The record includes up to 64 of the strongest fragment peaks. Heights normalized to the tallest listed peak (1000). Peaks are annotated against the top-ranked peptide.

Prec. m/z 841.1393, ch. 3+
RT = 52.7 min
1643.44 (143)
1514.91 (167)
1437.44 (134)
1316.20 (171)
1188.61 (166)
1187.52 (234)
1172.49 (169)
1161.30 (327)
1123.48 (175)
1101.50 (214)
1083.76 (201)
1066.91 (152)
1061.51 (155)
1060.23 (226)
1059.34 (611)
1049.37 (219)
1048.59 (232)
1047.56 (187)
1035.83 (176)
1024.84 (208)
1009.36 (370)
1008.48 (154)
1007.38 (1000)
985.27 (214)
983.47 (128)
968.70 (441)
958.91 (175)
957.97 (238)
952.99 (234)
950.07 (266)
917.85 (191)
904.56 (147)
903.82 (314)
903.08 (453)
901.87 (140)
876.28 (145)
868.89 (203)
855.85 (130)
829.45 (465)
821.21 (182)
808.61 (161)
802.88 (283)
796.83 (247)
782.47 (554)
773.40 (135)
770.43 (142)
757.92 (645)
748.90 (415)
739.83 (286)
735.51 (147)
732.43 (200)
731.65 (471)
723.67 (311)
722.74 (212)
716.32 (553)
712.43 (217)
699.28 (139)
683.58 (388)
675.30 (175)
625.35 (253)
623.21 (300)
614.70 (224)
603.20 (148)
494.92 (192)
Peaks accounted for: y6 at 716.32; y7 at 829.45; y9 at 1059.34; y10 at 1172.49; y14 at 1514.91; y14²⁺ at 757.92; y16²⁺ at 855.85; y18²⁺ at 983.47; y19²⁺ at 1047.56; b7 at 712.43; b10 at 1007.38; b12²⁺ at 603.20; b14²⁺ at 675.30; b15²⁺ at 731.65; b16²⁺ at 782.47; b18²⁺ at 903.08; b19²⁺ at 952.99; b21²⁺ at 1066.91; b22²⁺ at 1123.48; y6-NH3 at 699.28; b16-H2O²⁺ at 773.40; b15-H2O²⁺ or y20³⁺ at 722.74; b10+i at 1008.48; y9+i at 1060.23
Candidates: {"LDGAAQRVPVPTGSLTELVT(+27.99)VLEK": "good, 85%"}
Calculated mass: 2520.3799 Da
Error: +6.4 ppm
Explained intensity: 45%
Bond coverage: 14 of 23
From protein: Glyceraldehyde-3-phosphate dehydrogenase (C8U37_105161, A0A2T5IN64)
Residues: 228-251
Species: Trichococcus patagoniensis

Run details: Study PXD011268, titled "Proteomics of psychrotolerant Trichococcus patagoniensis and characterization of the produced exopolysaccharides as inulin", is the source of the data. In terms of species, the sample is from Trichococcus patagoniensis. Sample conditions: strain: DSM 18806T; material: cells; treatment: growth at 0 °C; extract: French press lysate, in-gel tryptic digest; fraction: gel slice c. For digestion, trypsin was used. These are CID spectra acquired on LTQ Orbitrap. Low-resolution MS/MS; allow 0.5 m/z on fragment masses.